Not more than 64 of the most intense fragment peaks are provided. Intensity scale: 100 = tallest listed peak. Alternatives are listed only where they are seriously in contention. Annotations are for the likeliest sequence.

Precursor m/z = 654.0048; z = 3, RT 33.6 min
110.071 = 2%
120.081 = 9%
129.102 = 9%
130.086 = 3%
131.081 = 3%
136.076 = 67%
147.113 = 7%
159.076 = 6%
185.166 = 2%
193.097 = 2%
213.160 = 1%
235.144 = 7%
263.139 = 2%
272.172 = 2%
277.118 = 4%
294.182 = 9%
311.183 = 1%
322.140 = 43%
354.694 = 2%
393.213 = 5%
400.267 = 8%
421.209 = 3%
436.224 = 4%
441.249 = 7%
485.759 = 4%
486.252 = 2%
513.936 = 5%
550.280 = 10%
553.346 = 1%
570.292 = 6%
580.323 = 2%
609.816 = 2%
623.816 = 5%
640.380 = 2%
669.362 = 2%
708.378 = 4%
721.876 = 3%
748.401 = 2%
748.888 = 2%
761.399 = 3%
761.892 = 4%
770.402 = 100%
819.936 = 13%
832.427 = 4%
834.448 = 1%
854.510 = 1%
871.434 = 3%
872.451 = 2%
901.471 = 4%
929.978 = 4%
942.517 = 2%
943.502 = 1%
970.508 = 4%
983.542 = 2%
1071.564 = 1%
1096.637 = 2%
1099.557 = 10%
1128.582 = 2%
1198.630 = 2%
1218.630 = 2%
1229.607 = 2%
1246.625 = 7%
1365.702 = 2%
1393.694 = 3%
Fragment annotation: 147.113 y_1, 294.182 y_2, 441.249 y_3, 570.292 y_4, 669.362 y_5, 721.876 y_12++, 770.402 y_13++, 819.936 y_14++, 901.471 y_15++, 929.978 y_16++, 159.076 b_2, 322.140 b_3, 421.209 b_4, 832.427 b_8, 1128.582 b_11, 129.102 y_1-H2O, 130.086 y_1-NH3, 761.399 y_13-H2O++, 761.892 y_13-NH3++, 131.081 a_2, 393.213 a_4, 235.144 int. YV-CO, 263.139 int. YV, 277.118 int. EF, 311.183 int. PGR, 580.323 int. PGRTPA, 120.081 Imm-F, 136.076 Imm-Y
Best match: TGYVPGRTPAQYVEFFK, 99%
Modified residues: none | Formula: C93H134N22O25 | Monoisotopic mass: 1958.9890 Da | Mass error: +1.8 ppm | Bond coverage: 12 of 16 | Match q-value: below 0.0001 | Protein match: Thioredoxin domain-containing protein (Amuc_2057, B2UP96) | Location: 141-157 | Organism: Akkermansia muciniphila | Order not fixed by the main ion series: G6-T8, P9-Q11

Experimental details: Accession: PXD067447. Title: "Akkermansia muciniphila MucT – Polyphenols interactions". The sample under study is from Akkermansia muciniphila ATCC BAA-835. Digest: trypsin. The mass spectrometer used was Orbitrap Exploris 480, with HCD as the fragmentation method.